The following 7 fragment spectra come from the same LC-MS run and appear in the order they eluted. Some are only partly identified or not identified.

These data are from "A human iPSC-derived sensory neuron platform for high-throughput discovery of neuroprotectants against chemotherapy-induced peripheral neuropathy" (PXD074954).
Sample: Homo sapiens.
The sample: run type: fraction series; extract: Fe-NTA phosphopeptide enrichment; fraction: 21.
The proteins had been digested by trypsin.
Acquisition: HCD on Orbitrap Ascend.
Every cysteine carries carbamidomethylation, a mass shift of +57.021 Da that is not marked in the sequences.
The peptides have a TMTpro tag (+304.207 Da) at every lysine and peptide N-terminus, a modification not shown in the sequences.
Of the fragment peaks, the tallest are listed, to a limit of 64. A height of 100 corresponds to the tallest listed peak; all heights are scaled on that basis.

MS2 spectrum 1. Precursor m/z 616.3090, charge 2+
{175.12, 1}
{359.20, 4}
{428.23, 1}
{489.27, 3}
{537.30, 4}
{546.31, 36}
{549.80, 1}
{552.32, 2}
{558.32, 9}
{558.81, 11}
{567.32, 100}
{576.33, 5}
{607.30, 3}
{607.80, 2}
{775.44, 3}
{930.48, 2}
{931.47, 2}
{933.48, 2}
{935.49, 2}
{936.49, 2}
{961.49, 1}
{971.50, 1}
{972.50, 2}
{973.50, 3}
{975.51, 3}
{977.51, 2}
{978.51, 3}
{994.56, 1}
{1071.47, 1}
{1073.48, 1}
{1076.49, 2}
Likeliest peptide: SASRS(ph)PSR
P(correct): 50%
Not ruled out: S(ph)ASRSPSR (5%); none of these (45%)
Annotation for the leading candidate:
567.32,precursor-H3PO4^2+
359.20,y3
775.44,b5-H3PO4
607.30,precursor-H2O^2+
607.80,precursor-NH3^2+
175.12,y1
428.23,y4-H3PO4

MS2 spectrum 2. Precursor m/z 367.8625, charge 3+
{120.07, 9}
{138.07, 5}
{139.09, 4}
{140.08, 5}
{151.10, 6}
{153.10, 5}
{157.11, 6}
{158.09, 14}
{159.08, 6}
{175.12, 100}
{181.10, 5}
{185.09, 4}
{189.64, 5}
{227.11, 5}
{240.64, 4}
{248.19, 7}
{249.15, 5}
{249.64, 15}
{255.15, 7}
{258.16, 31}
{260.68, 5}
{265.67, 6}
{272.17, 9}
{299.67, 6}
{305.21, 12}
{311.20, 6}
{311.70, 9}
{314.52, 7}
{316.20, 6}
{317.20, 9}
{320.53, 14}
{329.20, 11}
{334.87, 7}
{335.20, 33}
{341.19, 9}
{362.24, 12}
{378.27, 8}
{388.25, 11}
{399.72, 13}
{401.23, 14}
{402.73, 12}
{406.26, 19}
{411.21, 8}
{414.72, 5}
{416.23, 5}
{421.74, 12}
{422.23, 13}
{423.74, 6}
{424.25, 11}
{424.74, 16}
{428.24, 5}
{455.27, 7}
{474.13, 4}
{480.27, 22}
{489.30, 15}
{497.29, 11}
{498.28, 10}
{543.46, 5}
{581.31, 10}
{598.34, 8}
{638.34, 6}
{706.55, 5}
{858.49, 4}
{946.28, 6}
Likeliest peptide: not identified

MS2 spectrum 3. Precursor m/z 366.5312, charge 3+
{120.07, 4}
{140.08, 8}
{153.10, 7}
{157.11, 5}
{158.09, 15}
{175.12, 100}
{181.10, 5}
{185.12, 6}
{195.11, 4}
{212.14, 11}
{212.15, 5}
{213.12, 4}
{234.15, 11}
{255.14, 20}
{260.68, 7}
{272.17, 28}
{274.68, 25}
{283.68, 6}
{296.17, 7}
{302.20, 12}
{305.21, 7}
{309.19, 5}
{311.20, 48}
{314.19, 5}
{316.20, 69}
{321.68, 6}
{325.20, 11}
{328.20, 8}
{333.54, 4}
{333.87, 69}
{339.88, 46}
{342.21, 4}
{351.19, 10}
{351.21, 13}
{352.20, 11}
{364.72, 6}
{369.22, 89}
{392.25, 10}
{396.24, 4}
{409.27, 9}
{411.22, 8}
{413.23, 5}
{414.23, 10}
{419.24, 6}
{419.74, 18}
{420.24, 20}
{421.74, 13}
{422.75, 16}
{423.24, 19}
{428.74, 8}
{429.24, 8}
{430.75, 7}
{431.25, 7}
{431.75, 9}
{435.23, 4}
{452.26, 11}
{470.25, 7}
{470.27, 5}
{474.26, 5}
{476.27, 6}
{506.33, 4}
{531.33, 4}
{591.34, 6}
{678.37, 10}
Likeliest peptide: not identified

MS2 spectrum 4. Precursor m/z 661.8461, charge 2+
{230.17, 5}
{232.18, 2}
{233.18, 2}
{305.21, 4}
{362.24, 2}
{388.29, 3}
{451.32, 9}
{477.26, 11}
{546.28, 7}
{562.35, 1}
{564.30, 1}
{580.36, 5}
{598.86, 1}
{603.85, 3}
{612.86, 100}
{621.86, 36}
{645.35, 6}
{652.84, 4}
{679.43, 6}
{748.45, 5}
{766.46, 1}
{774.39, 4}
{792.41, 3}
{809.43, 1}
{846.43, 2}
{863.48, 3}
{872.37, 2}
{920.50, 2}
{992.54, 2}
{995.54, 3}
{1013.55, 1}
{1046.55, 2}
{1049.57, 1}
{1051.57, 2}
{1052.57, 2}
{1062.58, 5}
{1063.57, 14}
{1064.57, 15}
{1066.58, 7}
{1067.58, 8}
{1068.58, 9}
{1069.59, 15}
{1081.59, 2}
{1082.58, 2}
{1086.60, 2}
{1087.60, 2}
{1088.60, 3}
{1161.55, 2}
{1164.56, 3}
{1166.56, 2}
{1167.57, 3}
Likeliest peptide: none found

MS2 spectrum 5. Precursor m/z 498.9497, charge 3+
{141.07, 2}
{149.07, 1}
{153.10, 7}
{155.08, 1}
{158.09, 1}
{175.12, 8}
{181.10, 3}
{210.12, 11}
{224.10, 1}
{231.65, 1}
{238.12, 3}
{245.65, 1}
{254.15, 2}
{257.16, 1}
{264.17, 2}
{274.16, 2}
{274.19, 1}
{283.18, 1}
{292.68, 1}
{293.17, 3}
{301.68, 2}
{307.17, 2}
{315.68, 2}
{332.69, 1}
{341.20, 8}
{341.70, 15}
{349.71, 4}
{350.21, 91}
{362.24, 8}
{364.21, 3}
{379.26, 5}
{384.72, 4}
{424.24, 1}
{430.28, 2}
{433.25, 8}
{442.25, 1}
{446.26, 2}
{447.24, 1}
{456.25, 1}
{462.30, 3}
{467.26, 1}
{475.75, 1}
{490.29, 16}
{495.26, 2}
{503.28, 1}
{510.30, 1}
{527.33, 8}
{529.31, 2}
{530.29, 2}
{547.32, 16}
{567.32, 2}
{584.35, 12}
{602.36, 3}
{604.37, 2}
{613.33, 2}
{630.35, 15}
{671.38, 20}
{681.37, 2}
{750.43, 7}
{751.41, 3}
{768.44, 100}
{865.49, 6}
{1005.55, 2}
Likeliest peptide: not identified

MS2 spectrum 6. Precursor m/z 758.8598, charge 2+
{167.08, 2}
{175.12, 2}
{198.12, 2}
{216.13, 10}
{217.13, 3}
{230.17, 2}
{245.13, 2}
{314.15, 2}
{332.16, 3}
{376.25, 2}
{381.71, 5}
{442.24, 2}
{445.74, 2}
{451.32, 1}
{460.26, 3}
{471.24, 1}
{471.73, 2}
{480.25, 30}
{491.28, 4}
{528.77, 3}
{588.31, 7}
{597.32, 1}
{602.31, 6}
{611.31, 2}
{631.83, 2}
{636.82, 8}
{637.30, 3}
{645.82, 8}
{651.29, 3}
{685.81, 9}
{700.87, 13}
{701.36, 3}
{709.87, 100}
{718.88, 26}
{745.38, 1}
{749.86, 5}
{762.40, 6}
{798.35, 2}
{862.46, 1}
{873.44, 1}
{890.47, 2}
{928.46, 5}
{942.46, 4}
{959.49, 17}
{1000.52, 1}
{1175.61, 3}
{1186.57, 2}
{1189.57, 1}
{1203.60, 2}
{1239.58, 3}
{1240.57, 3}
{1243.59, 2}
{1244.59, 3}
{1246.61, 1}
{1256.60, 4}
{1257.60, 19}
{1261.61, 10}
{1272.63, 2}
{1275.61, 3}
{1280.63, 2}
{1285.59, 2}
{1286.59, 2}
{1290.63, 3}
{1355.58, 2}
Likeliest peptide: no confident match

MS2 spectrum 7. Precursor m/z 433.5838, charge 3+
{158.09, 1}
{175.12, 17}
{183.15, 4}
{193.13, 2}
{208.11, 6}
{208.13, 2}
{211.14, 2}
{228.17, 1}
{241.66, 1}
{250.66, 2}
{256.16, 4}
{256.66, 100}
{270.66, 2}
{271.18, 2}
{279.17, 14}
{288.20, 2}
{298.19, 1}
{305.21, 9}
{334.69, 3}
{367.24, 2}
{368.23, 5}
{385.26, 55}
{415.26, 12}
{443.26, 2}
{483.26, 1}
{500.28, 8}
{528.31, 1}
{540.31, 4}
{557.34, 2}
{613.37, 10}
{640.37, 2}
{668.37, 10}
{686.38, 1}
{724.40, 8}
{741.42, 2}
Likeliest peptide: no peptide assigned